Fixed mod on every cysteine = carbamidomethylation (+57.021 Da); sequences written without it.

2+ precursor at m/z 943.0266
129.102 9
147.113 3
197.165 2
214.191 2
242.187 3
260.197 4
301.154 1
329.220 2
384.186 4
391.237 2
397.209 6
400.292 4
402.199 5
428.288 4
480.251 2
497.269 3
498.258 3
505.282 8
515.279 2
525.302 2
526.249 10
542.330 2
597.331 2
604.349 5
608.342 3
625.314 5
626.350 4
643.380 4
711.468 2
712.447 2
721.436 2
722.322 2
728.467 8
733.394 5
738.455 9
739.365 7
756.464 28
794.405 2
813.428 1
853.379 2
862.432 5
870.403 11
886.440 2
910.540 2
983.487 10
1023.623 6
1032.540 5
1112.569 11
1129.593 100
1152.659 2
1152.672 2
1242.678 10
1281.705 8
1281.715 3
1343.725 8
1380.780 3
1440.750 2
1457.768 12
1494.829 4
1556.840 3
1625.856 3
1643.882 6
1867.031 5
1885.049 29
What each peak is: 147.113 y1 +K | 260.197 y2 +I | 391.237 y3 +M | 505.282 y4 +N | 604.349 y5 +V | 733.394 y6 +E | 862.432 y7 +E | 1032.540 y9 +GI | 1129.593 y10 +P | 1242.678 y11 +I | 1343.725 y12 +T | 1457.768 y13 +N | 1556.840 y14 +V | 1643.882 y15 +S | 242.187 b2 +KL | 329.220 b3 +S | 428.288 b4 +V | 542.330 b5 +N | 643.380 b6 +T | 756.464 b7 +I | 910.540 b9 +PG | 1023.623 b10 +I | 1152.659 b11 +E | 1281.705 b12 +E | 1380.780 b13 +V | 1494.829 b14 +N | 1625.856 b15 +M | 813.428 b15^2+ | 129.102 y1-H2O | 1112.569 y10-NH3 | 1440.750 y13-NH3 | 525.302 b5-NH3 | 626.350 b6-NH3 | 738.455 b7-H2O | 214.191 a2 | 400.292 a4 | 728.467 a7 | 1885.049 p | 301.154 int SVN | 397.209 int PGIE | 402.199 int SVNT | 526.249 int PGIEE
Shortlist: {"KLSVNTIPGIEEVNMIK": "confident, 99%"}
Modified residues: none
Matched intensity: 82%
Bond coverage: 15 of 16
Observed mass: 1884.039 Da
Residues whose order the peaks leave open: K1-L2

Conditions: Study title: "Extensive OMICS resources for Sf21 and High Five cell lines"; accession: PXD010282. The study's record names Spodoptera frugiperda and Trichoplusia ni. Recorded for this sample: strain: High Five; material: cells; extract: tryptic peptides, high pH reversed-phase prefractionated; method: MaxQuant Andromeda peak list, HCD FTMS. The protease here was trypsin. Fragment peaks have been charge-reduced to 1+ wherever their charge could be determined.